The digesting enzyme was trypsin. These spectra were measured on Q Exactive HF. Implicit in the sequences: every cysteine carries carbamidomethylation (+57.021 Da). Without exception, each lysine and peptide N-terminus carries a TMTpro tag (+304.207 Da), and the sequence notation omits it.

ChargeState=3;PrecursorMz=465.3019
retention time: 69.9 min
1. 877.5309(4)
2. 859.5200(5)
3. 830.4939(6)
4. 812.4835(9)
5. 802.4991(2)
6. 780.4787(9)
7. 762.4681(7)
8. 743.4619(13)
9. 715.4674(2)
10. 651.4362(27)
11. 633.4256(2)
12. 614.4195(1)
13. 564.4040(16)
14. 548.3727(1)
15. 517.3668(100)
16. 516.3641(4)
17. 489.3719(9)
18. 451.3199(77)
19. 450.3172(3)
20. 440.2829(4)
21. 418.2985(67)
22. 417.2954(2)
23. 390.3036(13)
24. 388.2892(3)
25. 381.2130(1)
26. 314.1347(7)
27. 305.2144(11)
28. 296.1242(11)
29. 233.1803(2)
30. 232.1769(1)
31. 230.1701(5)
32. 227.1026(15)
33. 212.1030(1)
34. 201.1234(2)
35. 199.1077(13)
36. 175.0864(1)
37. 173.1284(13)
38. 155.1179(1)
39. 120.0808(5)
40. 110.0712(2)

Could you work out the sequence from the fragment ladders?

The precursor at m/z 465.3019 with charge 3+ has a neutral mass of 1392.884 Da.

Start at 19.018 (water plus a proton) and follow the y series from the C-terminus:
y1 451.3199: +432.3021 = K(+304.21)
y2 564.4040: +113.0841 = L/I
y3 651.4362: +87.0322 = S
y4 780.4787: +129.0425 = E
y5 877.5309: +97.0522 = P
MH+ minus the last y ion: 516.36 = a gap (could be L/I + V, after taking off the terminal +304.21, in either order)

b ladder as read from the N-terminus, with a proton (1.007) as the base:
b1 418.2985: +417.2912 = L/I with the terminal +304.21
b2 517.3668: +99.0683 = V
b3 614.4195: +97.0527 = P
b4 743.4619: +129.0424 = E
b5 830.4939: +87.0320 = S
From: last b ion; to: whole peptide (MH+ - H2O); difference: 545.39 = a gap (could be K(+304.21) + L/I, in either order)

matched_peptide = LVPESLK; calculated_mass = 1392.884 Da. The mass differences alone cannot distinguish L from I.

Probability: 99%
Explained peaks:
  451.3199 y(1)+
  564.4040 y(2)+
  651.4362 y(3)+
  780.4787 y(4)+
  877.5309 y(5)+
  418.2985 b(1)+
  517.3668 b(2)+
  614.4195 b(3)+
  743.4619 b(4)+
  830.4939 b(5)+
  633.4256 y(3)-H2O+
  762.4681 y(4)-H2O+
  859.5200 y(5)-H2O+
  812.4835 b(5)-H2O+
  390.3036 a(1)+
  489.3719 a(2)+
  715.4674 a(4)+
  802.4991 a(5)+
  173.1284 internal SL-CO
  199.1077 internal PE-CO
  201.1234 internal SL
  227.1026 internal PE
  296.1242 internal PES-H2O
  314.1347 internal PES
  305.2144 intact tag